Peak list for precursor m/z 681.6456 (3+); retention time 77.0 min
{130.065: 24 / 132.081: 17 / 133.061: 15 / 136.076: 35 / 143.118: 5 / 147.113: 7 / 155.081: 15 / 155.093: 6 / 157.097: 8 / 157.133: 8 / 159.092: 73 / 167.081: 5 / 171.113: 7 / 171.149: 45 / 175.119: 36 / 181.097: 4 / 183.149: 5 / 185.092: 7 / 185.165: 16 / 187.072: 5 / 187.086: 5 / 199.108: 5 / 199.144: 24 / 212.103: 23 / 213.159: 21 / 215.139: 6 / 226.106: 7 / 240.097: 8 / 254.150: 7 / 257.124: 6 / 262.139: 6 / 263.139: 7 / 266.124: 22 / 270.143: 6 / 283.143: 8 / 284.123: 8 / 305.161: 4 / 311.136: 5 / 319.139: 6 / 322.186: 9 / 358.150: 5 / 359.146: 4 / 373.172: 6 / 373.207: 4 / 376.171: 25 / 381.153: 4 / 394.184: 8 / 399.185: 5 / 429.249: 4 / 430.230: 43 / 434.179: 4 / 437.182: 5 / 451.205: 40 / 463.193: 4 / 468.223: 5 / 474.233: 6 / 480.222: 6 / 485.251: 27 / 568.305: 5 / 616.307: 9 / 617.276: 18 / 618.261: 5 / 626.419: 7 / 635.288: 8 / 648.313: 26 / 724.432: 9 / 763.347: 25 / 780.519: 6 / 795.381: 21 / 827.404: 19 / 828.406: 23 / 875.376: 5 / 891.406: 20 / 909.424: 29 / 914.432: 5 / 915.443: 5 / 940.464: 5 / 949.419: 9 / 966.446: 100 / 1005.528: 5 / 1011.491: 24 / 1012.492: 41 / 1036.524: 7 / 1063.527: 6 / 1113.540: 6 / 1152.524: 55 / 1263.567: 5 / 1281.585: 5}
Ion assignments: imm Y (136.076), GP internal (155.081), PS-CO internal (157.097), imm W (159.092), PS-H2O internal (167.081), y1 (175.119), PS internal (185.092), b4++ (226.106), QQ internal (257.124), b2 (266.124), FY-CO internal (283.143), y2-NH3 (305.161), FY internal (311.136), GNF internal (319.139), y2 (322.186), WGN internal (358.150), b7-H2O++ (373.172), b3-H2O (376.171), b3 (394.184), b4-NH3 (434.179), b4 (451.205), y3-NH3 (468.223), y3 (485.251), b6-H2O (617.276), b6-NH3 (618.261), b6 (635.288), y4 (648.313), b7 (763.347), y5 (795.381), b8 (891.406), y6 (909.424), y7-NH3 (949.419), y7 (966.446), y8 (1152.524), y9-NH3 (1263.567)
Interpretation: HQQGPSQQWGNFYYFR (high)
Molecular formula: C95H123N27O25 | Theoretical neutral mass: 2041.9183 Da | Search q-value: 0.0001 | Species: Cajanus cajan | Observed mass: 2041.915 Da
Probably co-isolated: VVATSSISAITPSPNWPADK (3+), giving y1 (147.113), b2 (199.144), y2 (262.139), y4 (430.230), y5 (616.307), y7 (827.404), y8 (914.432), y9 (1011.491)

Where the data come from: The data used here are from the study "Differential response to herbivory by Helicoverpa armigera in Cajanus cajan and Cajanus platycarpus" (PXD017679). The sample is from Cajanus cajan. Sample conditions: material: leaf. Protease: trypsin. Acquired on Q Exactive HF.